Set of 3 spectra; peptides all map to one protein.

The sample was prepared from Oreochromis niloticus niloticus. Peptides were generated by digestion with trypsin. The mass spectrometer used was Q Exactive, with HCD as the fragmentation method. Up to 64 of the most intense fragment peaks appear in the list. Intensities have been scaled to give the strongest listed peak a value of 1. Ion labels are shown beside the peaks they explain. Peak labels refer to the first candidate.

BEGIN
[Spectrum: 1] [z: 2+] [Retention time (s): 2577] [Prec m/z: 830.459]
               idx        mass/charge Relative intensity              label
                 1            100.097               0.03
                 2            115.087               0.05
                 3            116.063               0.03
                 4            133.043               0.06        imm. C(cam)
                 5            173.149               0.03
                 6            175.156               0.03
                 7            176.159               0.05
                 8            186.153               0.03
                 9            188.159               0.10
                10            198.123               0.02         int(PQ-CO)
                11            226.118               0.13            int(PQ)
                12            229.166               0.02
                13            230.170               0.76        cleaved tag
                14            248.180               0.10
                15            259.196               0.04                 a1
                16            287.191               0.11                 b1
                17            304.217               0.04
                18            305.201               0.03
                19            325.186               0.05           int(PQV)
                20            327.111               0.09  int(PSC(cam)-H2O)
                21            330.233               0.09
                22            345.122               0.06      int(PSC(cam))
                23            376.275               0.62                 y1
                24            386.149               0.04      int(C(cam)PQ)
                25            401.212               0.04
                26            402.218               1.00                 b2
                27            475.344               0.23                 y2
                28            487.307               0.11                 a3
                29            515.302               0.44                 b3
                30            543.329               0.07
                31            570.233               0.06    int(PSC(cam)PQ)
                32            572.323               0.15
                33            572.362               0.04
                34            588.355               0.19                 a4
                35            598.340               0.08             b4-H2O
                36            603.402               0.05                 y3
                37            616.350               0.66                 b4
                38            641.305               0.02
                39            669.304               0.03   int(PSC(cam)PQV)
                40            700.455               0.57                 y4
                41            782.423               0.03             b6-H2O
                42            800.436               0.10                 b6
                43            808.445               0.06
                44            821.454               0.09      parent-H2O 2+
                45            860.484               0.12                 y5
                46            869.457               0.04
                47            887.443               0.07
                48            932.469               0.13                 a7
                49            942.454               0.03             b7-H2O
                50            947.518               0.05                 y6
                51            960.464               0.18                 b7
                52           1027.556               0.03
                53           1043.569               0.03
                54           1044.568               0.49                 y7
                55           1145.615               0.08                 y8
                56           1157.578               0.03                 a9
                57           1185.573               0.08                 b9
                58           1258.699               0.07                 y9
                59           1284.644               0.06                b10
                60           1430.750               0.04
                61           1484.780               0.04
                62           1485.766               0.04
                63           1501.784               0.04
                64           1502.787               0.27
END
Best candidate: (tmt)-GDLTPSC(cam)PQVK(tmt)
Estimated confidence: firm

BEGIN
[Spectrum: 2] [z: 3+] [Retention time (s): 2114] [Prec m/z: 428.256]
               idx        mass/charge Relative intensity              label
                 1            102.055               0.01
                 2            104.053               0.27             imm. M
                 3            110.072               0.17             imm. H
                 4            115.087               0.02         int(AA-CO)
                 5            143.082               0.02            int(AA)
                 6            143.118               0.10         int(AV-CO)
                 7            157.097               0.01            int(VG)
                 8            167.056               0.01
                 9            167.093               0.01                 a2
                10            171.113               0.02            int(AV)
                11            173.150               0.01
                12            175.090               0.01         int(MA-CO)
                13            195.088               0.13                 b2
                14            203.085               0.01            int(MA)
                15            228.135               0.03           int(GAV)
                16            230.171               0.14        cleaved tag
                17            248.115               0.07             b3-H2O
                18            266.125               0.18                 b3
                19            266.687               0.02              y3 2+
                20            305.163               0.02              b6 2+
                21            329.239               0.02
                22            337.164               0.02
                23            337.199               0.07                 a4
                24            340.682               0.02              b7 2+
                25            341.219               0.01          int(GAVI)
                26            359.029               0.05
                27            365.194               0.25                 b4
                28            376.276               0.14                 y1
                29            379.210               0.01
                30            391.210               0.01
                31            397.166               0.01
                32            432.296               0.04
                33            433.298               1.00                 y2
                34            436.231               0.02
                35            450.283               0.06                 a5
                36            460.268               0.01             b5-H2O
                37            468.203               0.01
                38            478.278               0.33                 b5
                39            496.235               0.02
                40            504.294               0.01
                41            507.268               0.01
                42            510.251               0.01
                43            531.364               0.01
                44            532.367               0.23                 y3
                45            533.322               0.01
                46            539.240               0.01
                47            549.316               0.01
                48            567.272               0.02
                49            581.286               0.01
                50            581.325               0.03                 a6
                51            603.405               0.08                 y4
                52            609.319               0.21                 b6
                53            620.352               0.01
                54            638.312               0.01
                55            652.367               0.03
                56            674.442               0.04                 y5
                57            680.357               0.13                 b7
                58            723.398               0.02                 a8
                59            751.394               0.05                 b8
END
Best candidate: HGAVIMAAVGK(tmt)
Estimated confidence: firm

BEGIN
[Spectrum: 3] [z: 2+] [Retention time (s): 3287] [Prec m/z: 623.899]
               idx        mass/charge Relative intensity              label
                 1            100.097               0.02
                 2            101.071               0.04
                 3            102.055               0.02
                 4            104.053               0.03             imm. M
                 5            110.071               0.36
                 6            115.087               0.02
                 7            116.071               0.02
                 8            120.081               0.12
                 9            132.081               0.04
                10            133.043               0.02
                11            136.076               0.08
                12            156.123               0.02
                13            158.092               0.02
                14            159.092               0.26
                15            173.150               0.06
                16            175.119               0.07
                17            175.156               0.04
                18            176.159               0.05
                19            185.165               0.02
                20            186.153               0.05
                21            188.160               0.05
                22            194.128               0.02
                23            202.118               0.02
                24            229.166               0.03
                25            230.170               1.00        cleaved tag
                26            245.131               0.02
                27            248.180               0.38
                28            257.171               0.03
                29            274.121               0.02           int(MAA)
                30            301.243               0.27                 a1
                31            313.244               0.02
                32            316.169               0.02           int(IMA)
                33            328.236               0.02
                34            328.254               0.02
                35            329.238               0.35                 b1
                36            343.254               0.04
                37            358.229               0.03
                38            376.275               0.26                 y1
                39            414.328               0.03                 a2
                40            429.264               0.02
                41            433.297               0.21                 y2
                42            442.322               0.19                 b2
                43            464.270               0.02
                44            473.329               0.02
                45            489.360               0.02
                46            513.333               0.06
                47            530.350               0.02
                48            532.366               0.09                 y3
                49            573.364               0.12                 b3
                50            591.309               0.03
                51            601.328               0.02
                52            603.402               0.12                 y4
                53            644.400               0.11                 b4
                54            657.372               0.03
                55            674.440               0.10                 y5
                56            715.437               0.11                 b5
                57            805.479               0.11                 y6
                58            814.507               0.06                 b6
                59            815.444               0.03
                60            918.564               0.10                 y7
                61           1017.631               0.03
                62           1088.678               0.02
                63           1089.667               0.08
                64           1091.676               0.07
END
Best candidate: (tmt)-VIMAAVGK(tmt)
Estimated confidence: firm

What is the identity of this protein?
Hemoglobin subunit alpha-B (LOC109201896, A0A669CKH1).

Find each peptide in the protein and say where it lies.
GDLTPSCPQVK (48-58), HGAVIMAAVGK (60-70), VIMAAVGK (63-70).

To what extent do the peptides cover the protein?
covered=22; length=143 residues; coverage=15%